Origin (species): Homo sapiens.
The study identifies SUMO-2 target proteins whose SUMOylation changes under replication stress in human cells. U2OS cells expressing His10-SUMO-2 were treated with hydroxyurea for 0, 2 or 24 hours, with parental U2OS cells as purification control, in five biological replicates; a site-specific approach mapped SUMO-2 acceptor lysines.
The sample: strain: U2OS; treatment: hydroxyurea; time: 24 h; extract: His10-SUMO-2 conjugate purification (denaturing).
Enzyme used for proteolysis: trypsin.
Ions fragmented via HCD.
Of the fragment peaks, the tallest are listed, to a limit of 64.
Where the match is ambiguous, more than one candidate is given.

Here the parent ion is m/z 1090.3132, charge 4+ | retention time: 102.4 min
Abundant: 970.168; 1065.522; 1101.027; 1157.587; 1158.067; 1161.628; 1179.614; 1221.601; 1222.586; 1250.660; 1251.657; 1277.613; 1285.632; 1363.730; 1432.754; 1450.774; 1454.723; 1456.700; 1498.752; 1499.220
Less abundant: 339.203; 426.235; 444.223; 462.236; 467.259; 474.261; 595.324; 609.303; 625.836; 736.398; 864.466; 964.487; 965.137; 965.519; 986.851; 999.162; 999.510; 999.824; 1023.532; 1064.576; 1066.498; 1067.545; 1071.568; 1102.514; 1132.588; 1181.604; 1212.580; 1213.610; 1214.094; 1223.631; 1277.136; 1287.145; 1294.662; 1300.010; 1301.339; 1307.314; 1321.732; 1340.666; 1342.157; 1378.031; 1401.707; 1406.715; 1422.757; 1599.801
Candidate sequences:
* [Carbamyl]-LASFFLSRVDALSPQLQQLAC[Carbamidomethyl]EC[Carbamidomethyl]YSRLPSLGAGFSQGLK - good, 90%
Mods: carbamylation on the N-terminus, carbamidomethylation on C21 and carbamidomethylation on C23; Monoisotopic mass: 4357.1987 Da; Mass error: +5.7 ppm; Share of listed intensity explained: 62%; Cleavages seen: 17 of 38; Organism: Homo sapiens; Order not fixed by the main ion series: L1-F4, L6-R8, P14-Q15, C21-L27, P28-L30, G31-A32, G33-K39
Labelled peaks: 339.203 [internal-PQL]; 426.235 [internal-LSPQ]; 444.223 [b4-18]; 462.236 [b4]; 467.259 [internal-PQLQ]; 474.261 [b8-18(2+)]; 595.324 [internal-PQLQQ]; 609.303 [b5]; 625.836 [b11(2+)]; 736.398 [y7]; 864.466 [y9]; 965.519 [b8]; 970.168 [y26(3+)]; 999.162 [y27(3+)]; 1064.576 [b9]; 1065.522 [y19(2+)]; 1101.027 [y20(2+)]; 1157.587 [y21(2+)]; 1161.628 [y12]; 1179.614 [b10]; 1212.580 [y22-18(2+)]; 1221.601 [y22(2+)]; 1250.660 [b11]; 1251.657 [b11 13C]; 1277.136 [y23-17(2+)]; 1285.632 [y23(2+)]; 1342.157 [y24(2+)]; 1363.730 [b12]; 1432.754 [b13-18]; 1450.774 [b13]; 1454.723 [y26(2+)]